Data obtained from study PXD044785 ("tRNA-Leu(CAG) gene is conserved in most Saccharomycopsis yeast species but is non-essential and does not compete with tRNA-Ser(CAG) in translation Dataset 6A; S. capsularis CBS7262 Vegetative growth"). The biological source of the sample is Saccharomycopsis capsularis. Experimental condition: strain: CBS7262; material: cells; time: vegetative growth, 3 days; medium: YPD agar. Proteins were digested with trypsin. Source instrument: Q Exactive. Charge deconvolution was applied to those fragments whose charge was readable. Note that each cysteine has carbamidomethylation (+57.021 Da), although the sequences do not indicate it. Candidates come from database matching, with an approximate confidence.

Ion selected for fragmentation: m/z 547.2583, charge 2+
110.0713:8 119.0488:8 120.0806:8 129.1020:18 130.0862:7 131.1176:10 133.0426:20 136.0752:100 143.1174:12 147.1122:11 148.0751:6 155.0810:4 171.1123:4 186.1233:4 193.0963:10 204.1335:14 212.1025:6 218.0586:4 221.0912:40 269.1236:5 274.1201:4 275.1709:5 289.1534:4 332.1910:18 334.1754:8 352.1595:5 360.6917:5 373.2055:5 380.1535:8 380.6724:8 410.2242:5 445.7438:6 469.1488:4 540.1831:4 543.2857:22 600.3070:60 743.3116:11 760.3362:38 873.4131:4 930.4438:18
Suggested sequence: YGLCGPNGAGK
Confidence in the match: very high, 99%
Modifications: only the fixed ones; Calculated mass: 1092.5022 Da; Precursor error: -0.2 ppm; Protein match: Translation elongation factor EF-3 (DASC09_002270, A0AAV5QDZ7); Position in protein: 460-470; Precursor neutral mass: 1092.502 Da; Order not shown by the fragments: P6-N7
Marked peaks:
- 129.1020: y1-H2O
- 130.0862: y1-NH3
- 133.0426: imm. C(cam)
- 136.0752: imm. Y
- 143.1174: int. GL-CO
- 147.1122: y1
- 155.0810: int. GP
- 171.1123: int. GL
- 186.1233: y2-H2O
- 193.0963: a2
- 204.1335: y2
- 212.1025: int. PN
- 218.0586: int. CG
- 221.0912: b2
- 269.1236: int. GPN
- 274.1201: int. LC
- 275.1709: y3
- 332.1910: y4
- 334.1754: b3
- 380.6724: y8++
- 543.2857: y6
- 600.3070: y7
- 743.3116: y8-NH3
- 760.3362: y8
- 873.4131: y9
- 930.4438: y10